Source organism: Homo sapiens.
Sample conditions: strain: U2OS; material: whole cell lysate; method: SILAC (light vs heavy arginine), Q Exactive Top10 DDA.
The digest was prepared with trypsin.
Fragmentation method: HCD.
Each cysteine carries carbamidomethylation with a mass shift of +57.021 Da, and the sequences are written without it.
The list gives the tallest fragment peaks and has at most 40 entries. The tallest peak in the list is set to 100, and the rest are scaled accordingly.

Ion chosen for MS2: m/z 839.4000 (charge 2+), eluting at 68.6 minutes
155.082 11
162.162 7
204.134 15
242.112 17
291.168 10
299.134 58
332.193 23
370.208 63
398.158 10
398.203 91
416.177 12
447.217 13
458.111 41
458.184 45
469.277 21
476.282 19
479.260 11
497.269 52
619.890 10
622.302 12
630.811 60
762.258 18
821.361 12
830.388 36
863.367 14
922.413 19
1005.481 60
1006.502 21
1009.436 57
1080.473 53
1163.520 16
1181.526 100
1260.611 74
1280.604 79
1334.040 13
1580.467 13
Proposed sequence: PGSGVVTASTASSEN(+0.98)GAGK
How sure: 99%
Next best: none found
Elemental formula: C67H112N20O30; Precursor error: +0.1 ppm; Explained intensity: 63%; Backbone bonds with an ion: 12 of 18; From protein: Large subunit GTPase 1 homolog (LSG1, Q9H089); Residues: 617-635; Organism: Homo sapiens; Precursor neutral mass: 1676.785 Da
Ion assignments: b2 (155.082), y2 (204.134), b3 (242.112), b4 (299.134), y4 (332.193), a5 (370.208), b5 (398.203), y5 (447.217), a6 (469.277), b6-H2O (479.260), b6 (497.269), y9 (821.361), precursor-H2O 2+ (830.388), y10 (922.413), y11 (1009.436), y12 (1080.473), y13-H2O (1163.520), y13 (1181.526), y14 (1280.604)